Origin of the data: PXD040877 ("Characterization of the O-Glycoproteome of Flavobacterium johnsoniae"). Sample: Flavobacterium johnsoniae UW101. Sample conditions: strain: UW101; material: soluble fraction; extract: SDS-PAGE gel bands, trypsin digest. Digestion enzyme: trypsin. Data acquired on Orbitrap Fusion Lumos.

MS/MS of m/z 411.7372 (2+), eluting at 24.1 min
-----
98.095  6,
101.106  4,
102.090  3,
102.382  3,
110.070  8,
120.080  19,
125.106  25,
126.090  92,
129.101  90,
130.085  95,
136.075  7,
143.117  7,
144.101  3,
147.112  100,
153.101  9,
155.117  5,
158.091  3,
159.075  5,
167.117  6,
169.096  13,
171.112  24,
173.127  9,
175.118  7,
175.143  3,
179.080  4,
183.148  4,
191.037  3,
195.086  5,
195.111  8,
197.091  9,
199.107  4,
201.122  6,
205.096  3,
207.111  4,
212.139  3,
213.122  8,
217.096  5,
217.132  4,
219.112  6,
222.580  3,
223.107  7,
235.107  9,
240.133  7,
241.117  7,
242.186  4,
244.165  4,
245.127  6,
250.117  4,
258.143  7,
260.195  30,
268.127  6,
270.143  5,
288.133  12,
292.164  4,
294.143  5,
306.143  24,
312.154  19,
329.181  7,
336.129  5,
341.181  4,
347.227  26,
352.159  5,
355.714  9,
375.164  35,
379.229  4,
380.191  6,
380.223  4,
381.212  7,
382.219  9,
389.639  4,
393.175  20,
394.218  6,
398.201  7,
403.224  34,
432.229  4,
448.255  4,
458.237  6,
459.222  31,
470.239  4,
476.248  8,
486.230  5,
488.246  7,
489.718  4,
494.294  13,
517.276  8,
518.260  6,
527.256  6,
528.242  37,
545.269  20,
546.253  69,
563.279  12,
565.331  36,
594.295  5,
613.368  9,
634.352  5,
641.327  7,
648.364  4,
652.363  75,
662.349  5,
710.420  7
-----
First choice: KEAFSLK
Certainty: 65%
Other contenders: KAEFSLK (confidence 5%)
Two adjacent residues could be the other way round.
Observed mass: 821.460 Da
Peak identities (top candidate): 101.106 a1, 120.080 immonium F, 129.101 y1-H2O, 130.085 y1-NH3, 147.112 y1, 173.127 internal SL-CO, 201.122 internal SL, 207.111 internal FS-CO, 217.096 internal FS-H2O, 219.112 internal AF, 235.107 internal FS, 240.133 b2-H2O, 241.117 b2-NH3, 242.186 y2-H2O, 258.143 b2, 260.195 y2, 288.133 internal AFS-H2O, 306.143 internal AFS, 312.154 b3-NH3, 329.181 b3, 347.227 y3, 403.224 precursor-NH3^2, 448.255 a4, 458.237 b4-H2O, 459.222 b4-NH3, 476.248 b4, 494.294 y4, 545.269 b5-H2O, 546.253 b5-NH3, 563.279 b5, 565.331 y5